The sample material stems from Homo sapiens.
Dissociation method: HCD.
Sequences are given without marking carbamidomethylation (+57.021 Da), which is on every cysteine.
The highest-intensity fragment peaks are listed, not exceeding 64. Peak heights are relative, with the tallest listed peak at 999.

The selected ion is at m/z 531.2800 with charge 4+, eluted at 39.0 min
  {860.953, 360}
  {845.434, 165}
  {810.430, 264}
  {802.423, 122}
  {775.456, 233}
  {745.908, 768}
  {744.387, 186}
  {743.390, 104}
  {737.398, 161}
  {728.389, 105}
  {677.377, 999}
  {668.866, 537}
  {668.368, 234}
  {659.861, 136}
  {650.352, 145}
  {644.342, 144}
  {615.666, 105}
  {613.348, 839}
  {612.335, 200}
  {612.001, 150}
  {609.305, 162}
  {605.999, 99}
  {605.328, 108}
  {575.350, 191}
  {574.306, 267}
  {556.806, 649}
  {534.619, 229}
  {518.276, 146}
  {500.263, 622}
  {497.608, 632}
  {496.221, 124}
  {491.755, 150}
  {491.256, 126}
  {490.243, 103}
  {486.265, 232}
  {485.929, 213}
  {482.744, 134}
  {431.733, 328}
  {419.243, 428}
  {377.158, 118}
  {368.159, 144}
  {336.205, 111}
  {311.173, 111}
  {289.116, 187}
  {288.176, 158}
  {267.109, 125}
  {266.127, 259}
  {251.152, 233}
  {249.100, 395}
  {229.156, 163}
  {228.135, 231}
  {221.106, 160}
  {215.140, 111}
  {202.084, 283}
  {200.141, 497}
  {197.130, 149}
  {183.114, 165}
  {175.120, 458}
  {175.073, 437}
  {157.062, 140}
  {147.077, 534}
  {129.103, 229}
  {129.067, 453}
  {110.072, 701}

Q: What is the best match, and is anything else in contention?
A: SSNLTQ[Deamidated]HQLLHTGERPFR, probability 95%

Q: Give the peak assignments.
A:
- y1, 175.120
- y3, 419.243
- y4, 575.350
- y4(2+), 288.176
- y7(2+), 431.733
- y8(2+), 500.263
- y9(2+), 556.806
- y10(2+), 613.348
- y11(2+), 677.377
- y12(2+), 745.908
- y12(3+), 497.608
- y13(2+), 810.430
- y14(2+), 860.953
- y14(3+), 574.306
- y15(3+), 612.001
- b2, 175.073
- b3, 289.116
- y6-NH3, 744.387
- y7-NH3, 845.434
- y8-H2O(2+), 491.256
- y8-NH3(2+), 491.755
- y11-H2O(2+), 668.368
- y11-NH3(2+), 668.866
- y12-NH3(2+), 737.398
- b2-H2O, 157.062
- a2, 147.077
- int(LT-H2O), 197.130
- int(NL-CO), 200.141
- int(SN), 202.084
- int(LT), 215.140
- int(NL), 228.135
- int(LH), 251.152
- int(HQ), 266.127
- int(Q[Deamidated]H), 267.109
- int(TQ[Deamidated]H), 368.159
- int(TQ[Deamidated]HQ), 496.221
- imm H, 110.072
- y15(3+) 13C, 612.335

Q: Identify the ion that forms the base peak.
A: The peak at m/z 677.377 comes from y11(2+), that is, the last 11 residues (QLLHTGERPFR), charge 2+.

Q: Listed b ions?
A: b2 and b3.

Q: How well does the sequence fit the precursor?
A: Using the theoretical m/z of 531.2752, one obtains an error of +9.1 ppm.

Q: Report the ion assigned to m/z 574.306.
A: The peak at m/z 574.306 belongs to y14(3+), i.e. the last 14 residues (TQHQLLHTGERPFR), charge 3+.